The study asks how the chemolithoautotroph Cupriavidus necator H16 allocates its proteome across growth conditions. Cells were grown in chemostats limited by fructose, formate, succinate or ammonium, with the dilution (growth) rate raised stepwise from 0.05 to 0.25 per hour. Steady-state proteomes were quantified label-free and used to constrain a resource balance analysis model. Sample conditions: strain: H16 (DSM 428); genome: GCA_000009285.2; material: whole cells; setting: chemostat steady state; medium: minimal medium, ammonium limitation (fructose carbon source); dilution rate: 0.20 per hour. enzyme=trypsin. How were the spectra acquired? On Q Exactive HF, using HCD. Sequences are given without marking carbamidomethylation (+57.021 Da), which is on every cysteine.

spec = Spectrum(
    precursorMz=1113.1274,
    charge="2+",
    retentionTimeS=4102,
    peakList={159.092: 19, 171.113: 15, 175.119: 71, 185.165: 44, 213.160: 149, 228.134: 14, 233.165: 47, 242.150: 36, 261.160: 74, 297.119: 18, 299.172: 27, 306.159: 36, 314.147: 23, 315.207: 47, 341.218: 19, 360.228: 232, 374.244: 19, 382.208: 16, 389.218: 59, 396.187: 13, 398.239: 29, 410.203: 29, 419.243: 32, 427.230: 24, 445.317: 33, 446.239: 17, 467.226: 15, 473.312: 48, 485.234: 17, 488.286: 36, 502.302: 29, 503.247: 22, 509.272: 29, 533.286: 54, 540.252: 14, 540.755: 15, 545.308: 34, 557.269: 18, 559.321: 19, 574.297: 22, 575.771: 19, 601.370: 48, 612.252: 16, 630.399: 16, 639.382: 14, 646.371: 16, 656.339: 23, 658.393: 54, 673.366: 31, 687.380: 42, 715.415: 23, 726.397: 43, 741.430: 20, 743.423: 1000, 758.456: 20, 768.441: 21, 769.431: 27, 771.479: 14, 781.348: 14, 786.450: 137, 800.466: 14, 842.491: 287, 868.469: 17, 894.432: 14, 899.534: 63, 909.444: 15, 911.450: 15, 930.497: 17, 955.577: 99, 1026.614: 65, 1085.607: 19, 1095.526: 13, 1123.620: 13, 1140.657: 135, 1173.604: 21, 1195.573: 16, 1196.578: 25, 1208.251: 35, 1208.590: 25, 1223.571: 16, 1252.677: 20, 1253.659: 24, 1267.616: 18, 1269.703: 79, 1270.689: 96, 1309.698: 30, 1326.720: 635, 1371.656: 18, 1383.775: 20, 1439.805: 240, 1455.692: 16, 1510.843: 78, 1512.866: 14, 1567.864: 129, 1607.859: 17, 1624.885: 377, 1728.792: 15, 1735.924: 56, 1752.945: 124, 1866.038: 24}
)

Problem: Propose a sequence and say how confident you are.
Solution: VLFLQGGAIGENAIVPLNLMR
Estimated confidence: near certain

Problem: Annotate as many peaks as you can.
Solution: 171.11 internal IG, 175.12 y1, 185.17 a2, 213.16 b2, 228.13 internal LN, 233.17 internal LF-CO, 242.15 internal LQ, 261.16 internal LF, 299.17 internal LQG, 306.16 y2, 314.15 internal QGGA, 341.22 internal LNL, 360.23 b3, 374.24 internal LFL, 389.22 internal FLQ, 398.24 internal NAIV, 419.24 y3, 445.32 a4, 446.24 internal FLQG, 473.31 b4, 502.30 internal LFLQ, 533.29 y4, 601.37 b5, 630.40 a6, 646.37 y5, 658.39 b6, 715.42 b7, 726.40 y6-NH3, 743.42 y6, 758.46 a8, 768.44 b8-H2O, 769.43 b8-NH3, 786.45 b8, 842.49 y7, 868.47 y17-NH3++, 899.53 b9, 955.58 y8, 1026.61 y9, 1085.61 b11, 1123.62 y10-NH3, 1140.66 y10, 1252.68 b13-H2O, 1253.66 b13-NH3, 1269.70 y11, 1270.69 b13, 1309.70 y12-NH3, 1326.72 y12, 1383.78 b14, 1439.81 y13, 1510.84 y14, 1567.86 y15, 1607.86 y16-NH3, 1624.89 y16, 1735.92 y17-NH3, 1752.95 y17, 1866.04 y18

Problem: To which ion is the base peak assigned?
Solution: The ion y6 gives the peak at m/z 743.423; it corresponds to the last 6 residues (PLNLMR), charge 1+.

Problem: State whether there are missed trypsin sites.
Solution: No site was missed.

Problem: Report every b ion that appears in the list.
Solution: b2, b3, b4, b5, b6, b7, b8, b9, b11, b13 and b14.

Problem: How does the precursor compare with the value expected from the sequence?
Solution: Calculated m/z: 1113.1274; error: 0.0 ppm.